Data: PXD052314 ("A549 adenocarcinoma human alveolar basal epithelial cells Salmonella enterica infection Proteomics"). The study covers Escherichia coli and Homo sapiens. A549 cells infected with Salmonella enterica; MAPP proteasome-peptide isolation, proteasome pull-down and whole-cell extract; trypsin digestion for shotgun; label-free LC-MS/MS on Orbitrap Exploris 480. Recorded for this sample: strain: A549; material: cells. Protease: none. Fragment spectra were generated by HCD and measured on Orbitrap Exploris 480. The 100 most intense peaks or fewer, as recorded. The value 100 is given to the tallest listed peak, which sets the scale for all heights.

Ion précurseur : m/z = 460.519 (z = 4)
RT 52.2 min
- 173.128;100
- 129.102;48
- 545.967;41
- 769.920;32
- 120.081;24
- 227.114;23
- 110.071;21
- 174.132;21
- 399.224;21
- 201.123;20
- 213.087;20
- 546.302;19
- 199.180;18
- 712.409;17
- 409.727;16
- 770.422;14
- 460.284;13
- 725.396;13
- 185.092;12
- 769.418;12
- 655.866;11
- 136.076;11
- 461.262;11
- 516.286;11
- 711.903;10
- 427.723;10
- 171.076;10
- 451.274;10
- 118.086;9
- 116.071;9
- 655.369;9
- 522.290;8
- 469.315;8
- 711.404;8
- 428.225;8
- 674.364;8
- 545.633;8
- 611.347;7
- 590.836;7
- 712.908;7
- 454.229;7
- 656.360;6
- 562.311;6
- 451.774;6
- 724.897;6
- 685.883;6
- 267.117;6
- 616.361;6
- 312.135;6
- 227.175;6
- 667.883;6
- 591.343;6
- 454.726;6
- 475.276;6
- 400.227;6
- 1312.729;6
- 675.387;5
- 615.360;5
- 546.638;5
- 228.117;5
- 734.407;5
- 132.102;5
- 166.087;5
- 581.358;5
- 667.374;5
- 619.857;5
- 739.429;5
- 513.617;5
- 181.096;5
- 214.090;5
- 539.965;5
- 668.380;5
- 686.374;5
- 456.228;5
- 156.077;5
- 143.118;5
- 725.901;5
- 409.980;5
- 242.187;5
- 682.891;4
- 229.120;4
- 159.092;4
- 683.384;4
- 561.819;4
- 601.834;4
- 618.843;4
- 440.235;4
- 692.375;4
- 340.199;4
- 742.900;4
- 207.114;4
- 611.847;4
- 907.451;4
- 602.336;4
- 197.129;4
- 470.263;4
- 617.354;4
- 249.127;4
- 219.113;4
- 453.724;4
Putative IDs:
* LIKNPAERADLKQLMV: 90%
Calculated mass: 1838.0448 Da; Intensity explained: 8%; Backbone bonds with an ion: 8 of 15; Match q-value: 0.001; Taxon: Homo sapiens; Order not shown by the fragments: P5-A6, E7-L11, K12-Q13
Identified fragments: 118.086 y1, 199.180 a2, 227.175 b2, 249.127 y2, 469.315 b4, 601.834 y10++, 602.336 y10++ isotope, 611.347 b11++, 611.847 b11++ isotope, 685.883 y12++, 739.429 b13++, 742.900 y13++